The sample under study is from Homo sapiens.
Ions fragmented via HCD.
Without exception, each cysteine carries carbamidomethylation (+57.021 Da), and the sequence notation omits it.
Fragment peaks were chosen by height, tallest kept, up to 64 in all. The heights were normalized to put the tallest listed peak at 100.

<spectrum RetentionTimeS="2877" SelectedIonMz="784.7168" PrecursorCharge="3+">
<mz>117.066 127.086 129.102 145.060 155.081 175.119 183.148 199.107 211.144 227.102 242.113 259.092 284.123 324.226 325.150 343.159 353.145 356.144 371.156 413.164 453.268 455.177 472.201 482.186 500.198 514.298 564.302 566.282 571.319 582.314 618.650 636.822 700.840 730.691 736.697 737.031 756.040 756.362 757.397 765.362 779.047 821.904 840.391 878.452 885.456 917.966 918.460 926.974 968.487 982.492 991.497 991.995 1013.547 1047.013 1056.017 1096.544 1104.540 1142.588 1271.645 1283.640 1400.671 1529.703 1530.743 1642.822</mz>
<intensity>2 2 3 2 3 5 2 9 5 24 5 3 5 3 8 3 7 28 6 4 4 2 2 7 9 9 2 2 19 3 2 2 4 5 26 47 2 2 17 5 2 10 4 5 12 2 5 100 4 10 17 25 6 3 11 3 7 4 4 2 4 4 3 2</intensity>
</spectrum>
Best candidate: SGPEEPLLEEEEKQWGPLER (0.99)
PTMs: none
Formula: C103H158N26O37
Theoretical neutral mass: 2351.1281 Da
Precursor mass error: +0.2 ppm
Matched intensity: 92%
From protein: Reticulon-2 (RTN2, O75298)
Precursor neutral mass: 2351.129 Da
Stretches of unproven order: S1-G2, P17-E19
Peak assignments: 117.066: a2, 127.086: GP-CO internal, 145.060: b2, 155.081: GP internal, 175.119: y1, 183.148: PL-CO internal, 199.107: PE-CO internal, 211.144: PL internal, 227.102: PE internal, 242.113: b3, 259.092: EE internal, 284.123: GPE internal, 324.226: PLL internal, 343.159: a4, 353.145: b4-H2O, 356.144: PEE internal, 371.156: b4, 413.164: GPEE internal, 453.268: EPLL internal, 472.201: a5, 482.186: b5-H2O, 500.198: b5, 514.298: y4, 566.282: PEEPL internal, 571.319: y5, 582.314: PLLEE internal, 700.840: y11 2+, 736.697: y18 3+, 737.031: y18 3+ isotope, 756.362: y12-H2O 2+, 757.397: y6, 765.362: y12 2+, 779.047: prec-NH3 3+, 821.904: y13 2+, 878.452: y14 2+, 885.456: y7, 917.966: y15-H2O 2+, 918.460: y15-NH3 2+, 926.974: y15 2+, 982.492: y16-H2O 2+, 991.497: y16 2+, 991.995: y16 2+ isotope, 1013.547: y8, 1047.013: y17-H2O 2+, 1056.017: y17 2+, 1104.540: y18 2+, 1142.588: y9, 1271.645: y10, 1400.671: y11, 1529.703: y12, 1642.822: y13